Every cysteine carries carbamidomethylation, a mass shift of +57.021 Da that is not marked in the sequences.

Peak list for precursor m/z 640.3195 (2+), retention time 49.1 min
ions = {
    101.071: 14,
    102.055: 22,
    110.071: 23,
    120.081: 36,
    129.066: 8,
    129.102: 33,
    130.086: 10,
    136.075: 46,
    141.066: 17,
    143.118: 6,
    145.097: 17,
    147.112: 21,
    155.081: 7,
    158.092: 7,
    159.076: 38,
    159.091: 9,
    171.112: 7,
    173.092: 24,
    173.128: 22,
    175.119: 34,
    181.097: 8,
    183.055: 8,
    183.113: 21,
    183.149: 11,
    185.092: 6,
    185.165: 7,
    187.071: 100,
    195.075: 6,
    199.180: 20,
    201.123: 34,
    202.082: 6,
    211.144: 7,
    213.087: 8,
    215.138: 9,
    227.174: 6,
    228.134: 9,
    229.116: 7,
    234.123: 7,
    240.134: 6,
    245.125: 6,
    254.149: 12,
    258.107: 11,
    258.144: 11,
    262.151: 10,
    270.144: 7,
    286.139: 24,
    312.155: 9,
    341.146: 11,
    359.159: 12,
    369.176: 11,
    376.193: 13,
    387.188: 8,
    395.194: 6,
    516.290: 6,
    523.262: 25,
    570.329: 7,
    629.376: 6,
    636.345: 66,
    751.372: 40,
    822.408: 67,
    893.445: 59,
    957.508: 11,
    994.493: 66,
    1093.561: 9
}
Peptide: GEVTAADLFNSR (confidence 99%)
Elemental formula: C54H86N16O20 | Precursor mass error: +3.1 ppm | Bonds covered: 10 of 11 | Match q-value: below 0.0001 | Source protein: Epiplakin (EPPK1, P58107) | Species: Homo sapiens | Measured neutral mass: 1278.624 Da
Peak annotations: 102.055 = immonium E; 120.081 = immonium F; 145.097 = internal TA-CO; 155.081 = internal TA-H2O; 158.092 = y1-NH3; 159.076 = a2; 173.092 = internal TA; 173.128 = internal VT-CO; 175.119 = y1; 183.113 = internal VT-H2O; 187.071 = b2; 201.123 = internal VT; 202.082 = internal NS; 229.116 = internal EV; 245.125 = y2-NH3; 258.107 = internal AAD; 258.144 = a3; 262.151 = y2; 286.139 = b3; 369.176 = b4-H2O; 376.193 = y3; 387.188 = b4; 523.262 = y4; 636.345 = y5; 751.372 = y6; 822.408 = y7; 893.445 = y8; 994.493 = y9; 1093.561 = y10

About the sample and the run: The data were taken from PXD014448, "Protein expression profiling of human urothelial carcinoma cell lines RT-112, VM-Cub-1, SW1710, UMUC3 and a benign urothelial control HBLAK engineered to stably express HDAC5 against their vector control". The analysed material came from Homo sapiens. The peptides come from proteins digested with trypsin. MS instrument: Q Exactive | fragmentation: HCD.